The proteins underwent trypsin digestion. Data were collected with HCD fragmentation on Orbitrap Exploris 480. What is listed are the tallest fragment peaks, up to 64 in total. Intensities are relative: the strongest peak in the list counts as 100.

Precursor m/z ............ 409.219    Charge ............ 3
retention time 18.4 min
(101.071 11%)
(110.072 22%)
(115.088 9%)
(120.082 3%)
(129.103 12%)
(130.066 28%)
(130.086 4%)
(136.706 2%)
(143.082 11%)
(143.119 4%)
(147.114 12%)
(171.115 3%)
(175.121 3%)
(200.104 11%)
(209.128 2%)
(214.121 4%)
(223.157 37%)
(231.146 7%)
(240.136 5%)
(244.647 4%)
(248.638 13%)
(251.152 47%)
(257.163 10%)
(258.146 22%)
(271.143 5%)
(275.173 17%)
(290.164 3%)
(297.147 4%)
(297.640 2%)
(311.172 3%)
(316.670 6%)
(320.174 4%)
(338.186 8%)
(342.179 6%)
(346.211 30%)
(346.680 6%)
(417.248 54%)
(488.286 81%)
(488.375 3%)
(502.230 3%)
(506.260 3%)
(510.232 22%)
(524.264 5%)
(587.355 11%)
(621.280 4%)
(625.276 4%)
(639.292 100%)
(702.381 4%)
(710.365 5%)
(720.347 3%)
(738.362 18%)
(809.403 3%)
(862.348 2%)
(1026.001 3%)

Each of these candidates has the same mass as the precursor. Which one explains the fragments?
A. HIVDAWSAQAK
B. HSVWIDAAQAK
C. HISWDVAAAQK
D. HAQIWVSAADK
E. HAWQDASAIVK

C: HISWDVAAAQK. Looking at matched b and y ions, we get 6 for A, 8 for B, 15 for C, 1 for D and 1 for E.

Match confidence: secure, 99%
Labelled peaks:
* 101.071 = Imm-Q
* 110.072 = Imm-H
* 115.088 = internal-AA-CO
* 129.103 = y1-H2O
* 130.086 = y1-NH3
* 143.082 = internal-AA
* 143.119 = internal-VA-CO
* 147.114 = y1
* 171.115 = internal-VA
* 200.104 = internal-AQ
* 209.128 = y4++
* 214.121 = internal-AAA
* 223.157 = a2
* 244.647 = y5++
* 251.152 = b2
* 257.163 = y2-H2O
* 258.146 = y2-NH3
* 271.143 = internal-AAQ
* 275.173 = y2
* 320.174 = b3-H2O
* 338.186 = b3
* 342.179 = internal-AAAQ
* 346.211 = y3
* 417.248 = y4
* 488.286 = y5
* 502.230 = internal-ISWD
* 524.264 = b4
* 587.355 = y6
* 621.280 = b5-H2O
* 639.292 = b5
* 702.381 = y7
* 710.365 = a6
* 720.347 = b6-H2O
* 738.362 = b6
* 809.403 = b7